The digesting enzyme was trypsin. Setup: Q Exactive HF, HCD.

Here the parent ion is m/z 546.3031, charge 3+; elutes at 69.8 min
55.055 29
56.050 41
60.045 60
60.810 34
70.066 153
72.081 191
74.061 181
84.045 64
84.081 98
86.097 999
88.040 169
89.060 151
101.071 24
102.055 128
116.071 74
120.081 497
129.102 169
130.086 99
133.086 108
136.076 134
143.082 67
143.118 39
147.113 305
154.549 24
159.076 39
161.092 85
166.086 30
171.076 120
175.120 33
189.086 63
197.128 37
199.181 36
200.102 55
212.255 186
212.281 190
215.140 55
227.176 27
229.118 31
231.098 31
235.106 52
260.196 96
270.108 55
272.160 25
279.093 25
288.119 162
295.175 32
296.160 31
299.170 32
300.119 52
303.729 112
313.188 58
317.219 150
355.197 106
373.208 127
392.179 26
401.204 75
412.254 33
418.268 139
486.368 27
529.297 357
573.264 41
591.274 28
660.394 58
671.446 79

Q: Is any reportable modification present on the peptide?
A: None.

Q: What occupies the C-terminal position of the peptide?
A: Lysine, written K.

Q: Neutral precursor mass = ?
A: Mass (neutral) 1635.887 Da, computed as (m/z − 1.00728) × 3.

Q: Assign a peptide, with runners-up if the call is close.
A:
#1 QAIYDLDFGQLLIK [99%]

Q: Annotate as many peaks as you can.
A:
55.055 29 n/a
56.050 41 n/a
60.045 60 n/a
60.810 34 n/a
70.066 153 n/a
72.081 191 n/a
74.061 181 y1++
84.045 64 immonium Q-NH3
84.081 98 immonium K-NH3
86.097 999 immonium L/I
88.040 169 immonium D
89.060 151 n/a
101.071 24 a1
102.055 128 n/a
116.071 74 n/a
120.081 497 immonium F
129.102 169 y1-H2O
130.086 99 y1-NH3
133.086 108 n/a
136.076 134 immonium Y
143.082 67 n/a
143.118 39 n/a
147.113 305 y1
154.549 24 n/a
159.076 39 n/a
161.092 85 n/a
166.086 30 n/a
171.076 120 n/a
175.120 33 n/a
189.086 63 n/a
197.128 37 n/a
199.181 36 n/a
200.102 55 b2
212.255 186 n/a
212.281 190 n/a
215.140 55 n/a
227.176 27 n/a
229.118 31 n/a
231.098 31 n/a
235.106 52 n/a
260.196 96 y2
270.108 55 n/a
272.160 25 n/a
279.093 25 n/a
288.119 162 n/a
295.175 32 b3-H2O
296.160 31 b3-NH3
299.170 32 internal-GQL
300.119 52 n/a
303.729 112 n/a
313.188 58 b3
317.219 150 n/a
355.197 106 n/a
373.208 127 n/a
392.179 26 internal-IYD
401.204 75 n/a
412.254 33 internal-GQLL
418.268 139 n/a
486.368 27 y4
529.297 357 n/a
573.264 41 b5-H2O
591.274 28 b5
660.394 58 n/a
671.446 79 y6

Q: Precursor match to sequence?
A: The error is +0.2 ppm, given a calculated m/z of 546.3030.

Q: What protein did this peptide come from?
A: DNA polymerase III subunit alpha (dnaE, A0A3F3GZK1), residues 472 to 485.

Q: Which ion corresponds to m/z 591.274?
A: The peak at m/z 591.274 is assigned to b5, which represents the first 5 residues (QAIYD), charge 1+.

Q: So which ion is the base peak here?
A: The peak at m/z 86.097 comes from immonium L/I, that is, the immonium ion of leucine or isoleucine.